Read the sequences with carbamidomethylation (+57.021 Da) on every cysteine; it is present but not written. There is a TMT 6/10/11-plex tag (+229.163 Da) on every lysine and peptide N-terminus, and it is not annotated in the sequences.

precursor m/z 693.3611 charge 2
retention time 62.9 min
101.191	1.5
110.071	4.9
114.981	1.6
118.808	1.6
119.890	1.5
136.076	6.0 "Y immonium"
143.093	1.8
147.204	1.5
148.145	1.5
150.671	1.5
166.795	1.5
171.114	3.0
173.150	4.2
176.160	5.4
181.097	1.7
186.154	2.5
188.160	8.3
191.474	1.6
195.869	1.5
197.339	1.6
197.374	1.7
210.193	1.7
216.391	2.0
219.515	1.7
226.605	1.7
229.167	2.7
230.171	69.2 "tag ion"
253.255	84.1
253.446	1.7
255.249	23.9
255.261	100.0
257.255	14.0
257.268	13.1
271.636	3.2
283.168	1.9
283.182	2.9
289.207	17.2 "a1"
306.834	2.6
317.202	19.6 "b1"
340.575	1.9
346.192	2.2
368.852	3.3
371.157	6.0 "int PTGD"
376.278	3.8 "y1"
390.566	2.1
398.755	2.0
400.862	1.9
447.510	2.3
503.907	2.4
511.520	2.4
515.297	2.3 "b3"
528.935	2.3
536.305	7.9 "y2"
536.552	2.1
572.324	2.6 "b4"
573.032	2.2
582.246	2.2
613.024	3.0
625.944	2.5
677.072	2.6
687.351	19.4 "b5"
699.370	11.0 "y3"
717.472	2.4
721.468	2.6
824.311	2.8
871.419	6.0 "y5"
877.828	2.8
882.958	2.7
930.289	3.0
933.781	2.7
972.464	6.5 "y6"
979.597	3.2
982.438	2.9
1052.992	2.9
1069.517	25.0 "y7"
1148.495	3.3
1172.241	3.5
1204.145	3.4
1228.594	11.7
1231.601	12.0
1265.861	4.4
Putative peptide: SPTGDYCK, very strong
Formula: C54[13C]8H98N12[15N]2O19S
Calculated monoisotopic mass: 1384.7062 Da
Mass error: +1.0 ppm
Share of listed intensity explained: 33%
Backbone bonds with an ion: 7 of 7
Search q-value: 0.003
Source protein: C-type lectin domain-containing protein (MGAL_10B092243A, A0A8B6CV91)
Species: Mytilus galloprovincialis
Precursor neutral mass: 1384.708 Da
Peptide ends: one end was not made by the enzyme

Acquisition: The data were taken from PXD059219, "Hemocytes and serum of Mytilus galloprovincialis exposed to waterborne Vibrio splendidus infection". The specimen is from Mytilus galloprovincialis. Proteins were digested with trypsin. Instrument: LTQ Orbitrap Elite.